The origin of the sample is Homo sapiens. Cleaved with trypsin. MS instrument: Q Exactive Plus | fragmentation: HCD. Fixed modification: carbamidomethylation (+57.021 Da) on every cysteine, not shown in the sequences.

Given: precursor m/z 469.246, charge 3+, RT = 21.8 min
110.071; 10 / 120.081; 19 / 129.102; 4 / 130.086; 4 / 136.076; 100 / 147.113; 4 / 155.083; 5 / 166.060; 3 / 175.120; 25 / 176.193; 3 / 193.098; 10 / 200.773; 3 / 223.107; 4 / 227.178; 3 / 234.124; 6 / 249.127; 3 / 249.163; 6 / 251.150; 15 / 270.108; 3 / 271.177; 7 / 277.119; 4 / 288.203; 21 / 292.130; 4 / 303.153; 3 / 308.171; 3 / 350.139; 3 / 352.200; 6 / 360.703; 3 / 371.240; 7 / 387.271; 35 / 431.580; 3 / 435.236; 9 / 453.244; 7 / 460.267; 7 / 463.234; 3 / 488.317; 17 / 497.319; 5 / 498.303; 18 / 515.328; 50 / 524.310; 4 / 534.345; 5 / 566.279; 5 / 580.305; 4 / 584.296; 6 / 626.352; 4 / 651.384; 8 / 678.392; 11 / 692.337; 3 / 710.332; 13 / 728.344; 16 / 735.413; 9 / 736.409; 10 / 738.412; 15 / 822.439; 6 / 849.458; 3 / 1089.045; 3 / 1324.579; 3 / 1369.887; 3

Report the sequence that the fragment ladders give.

The precursor m/z of 469.246 at charge 3+ translates to a neutral mass of 1404.716 Da.

y ions, from the C-terminus, starting at water plus a proton (19.018):
y1 175.120: +156.102 = R
y2 288.203: +113.083 = L/I
y3 387.271: +99.068 = V
y4 515.328: +128.057 = Q
y5 678.392: +163.064 = Y
y6 735.413: +57.021 = G
y7 822.439: +87.026 = S
Mass difference, last y ion to MH+: 583.28 = an unresolved gap

From the N-terminus, the b series, with one proton (1.007) as its origin:
b2 251.150: +250.143 = perhaps H + L/I (order unknown)
b3 352.200: +101.050 = T
b4 453.244: +101.044 = T
b ion 728.344: +275.100 = perhaps M(+15.99) + Q (order unknown)

The complement of y 822.439 lies 131.05 from b 453.244: M

Partial sequence: {250.143}TTMSGYQVLR. Mass does not tell L from I, so L stands for either.

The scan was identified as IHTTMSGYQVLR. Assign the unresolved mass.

250.143: IH, 250.143 by calculation
Total: 1404.718 Da calculated, 1404.716 Da from the precursor.

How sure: very high
Marked peaks:
110.07	imm. H
136.08	imm. Y
175.12	y1
251.15	b2
271.18	y2-NH3
288.20	y2
292.13	internal YQ
352.20	b3
387.27	y3
435.24	b4-H2O
453.24	b4
497.32	y4-H2O
498.30	y4-NH3
515.33	y4
566.28	b5-H2O
678.39	y5
710.33	b7-H2O
728.34	b7
735.41	y6
822.44	y7